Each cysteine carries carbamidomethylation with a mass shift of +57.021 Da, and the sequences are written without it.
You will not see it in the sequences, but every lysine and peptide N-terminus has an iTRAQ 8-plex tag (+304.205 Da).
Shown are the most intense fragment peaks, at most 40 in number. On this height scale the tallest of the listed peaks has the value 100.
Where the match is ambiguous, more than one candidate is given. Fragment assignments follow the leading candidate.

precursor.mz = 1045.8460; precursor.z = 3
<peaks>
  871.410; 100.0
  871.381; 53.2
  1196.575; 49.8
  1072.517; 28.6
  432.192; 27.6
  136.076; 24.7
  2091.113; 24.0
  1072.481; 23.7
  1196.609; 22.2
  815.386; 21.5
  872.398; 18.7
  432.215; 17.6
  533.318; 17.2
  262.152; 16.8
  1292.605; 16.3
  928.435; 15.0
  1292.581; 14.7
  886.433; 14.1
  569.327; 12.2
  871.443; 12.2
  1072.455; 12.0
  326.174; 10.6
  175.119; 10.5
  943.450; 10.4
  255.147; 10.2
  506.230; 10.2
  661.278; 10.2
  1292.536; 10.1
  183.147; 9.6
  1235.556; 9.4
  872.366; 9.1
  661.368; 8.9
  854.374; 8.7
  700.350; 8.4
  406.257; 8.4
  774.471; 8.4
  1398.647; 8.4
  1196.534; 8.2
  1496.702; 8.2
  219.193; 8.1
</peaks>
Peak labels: [(871.410, "y7"), (1196.575, "y10"), (136.076, "Y immonium"), (1072.481, "b7"), (815.386, "b4"), (1292.581, "b9"), (886.433, "b5"), (569.327, "b2"), (326.174, "int PLD"), (175.119, "y1"), (943.450, "b6"), (255.147, "y2-NH3"), (661.278, "y5"), (1235.556, "b8"), (854.374, "y7-NH3"), (700.350, "b3"), (406.257, "b1"), (1398.647, "y12")]
Sequence: TYMDAGEYGFGLQAMPLDPLNDCPR
Posterior probability: 99%
Alternatives: none
Formula: C130[13C]7H207N34[15N]O43S3
Calculated mass: 3134.4454 Da
Error: +22.5 ppm
Bond coverage: 14 of 24
Precursor neutral mass: 3134.516 Da

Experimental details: Sample species: Arachis hypogaea. Proteomic identification and quantitation of peanut shells under different treatment conditions. Samples were iTRAQ-labelled, pooled into two multiplexed sets, and each set was separated into high-pH reversed-phase fractions analysed by LC-MS/MS. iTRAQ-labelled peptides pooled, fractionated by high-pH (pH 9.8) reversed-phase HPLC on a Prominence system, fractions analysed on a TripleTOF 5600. The sample: run type: fraction series; material: shell; extract: high-pH reversed-phase peptide fraction; itraq channels: mixed treatment conditions. Digestion of the proteins employed trypsin. Acquisition instrument: TripleTOF 5600.